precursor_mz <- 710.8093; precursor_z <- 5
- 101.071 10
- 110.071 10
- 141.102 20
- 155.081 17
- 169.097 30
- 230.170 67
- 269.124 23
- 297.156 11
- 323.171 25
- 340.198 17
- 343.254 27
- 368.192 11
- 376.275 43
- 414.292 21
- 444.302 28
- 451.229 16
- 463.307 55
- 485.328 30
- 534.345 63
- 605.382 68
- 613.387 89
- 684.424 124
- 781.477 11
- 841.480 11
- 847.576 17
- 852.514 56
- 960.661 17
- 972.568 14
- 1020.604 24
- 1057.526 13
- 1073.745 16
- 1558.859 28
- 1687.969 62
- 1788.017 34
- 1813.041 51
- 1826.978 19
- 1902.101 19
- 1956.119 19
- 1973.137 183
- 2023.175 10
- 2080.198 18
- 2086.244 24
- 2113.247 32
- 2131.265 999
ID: [TMT6plex]-ALAQAPAPAPGPAQGPLPMK[TMT6plex]SPAPGNVAASK[TMT6plex]
Match probability: 98%
Mods: a TMT 6/10/11-plex tag on the N-terminus, a TMT 6/10/11-plex tag on K20 and a TMT 6/10/11-plex tag on K31
Elemental formula: C151[13C]12H268N39[15N]3O43S
Monoisotopic mass: 3549.0110 Da
Mass error: -0.2 ppm
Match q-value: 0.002
Taxon: Homo sapiens
Matched peaks: {"101.071": "immonium Q", "230.170": "tag ion", "269.124": "internal-PGN", "297.156": "internal-QAP", "323.171": "internal-PAPG", "368.192": "internal-AQAP", "376.275": "y1", "414.292": "b2", "451.229": "internal-PGPAQ", "463.307": "y2", "485.328": "b3", "534.345": "y3", "605.382": "y4", "613.387": "b4", "684.424": "b5", "781.477": "b6", "841.480": "internal-PMK[TMT6plex]SPA", "852.514": "b7", "972.568": "y8", "1020.604": "b9", "1813.041": "y14", "2023.175": "y16", "2080.198": "y17"}

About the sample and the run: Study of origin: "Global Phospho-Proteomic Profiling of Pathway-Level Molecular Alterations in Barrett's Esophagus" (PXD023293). The sample under study is from Homo sapiens. Recorded for this sample: material: esophageal biopsy; multiplexed: Barrett's esophagus, paired adjacent normal and non-Barrett's control biopsies. Cleavage enzyme: trypsin. Which instrument? Q Exactive HF-X. Fragment m/z values are singly charged equivalents where a charge could be assigned, and as recorded otherwise.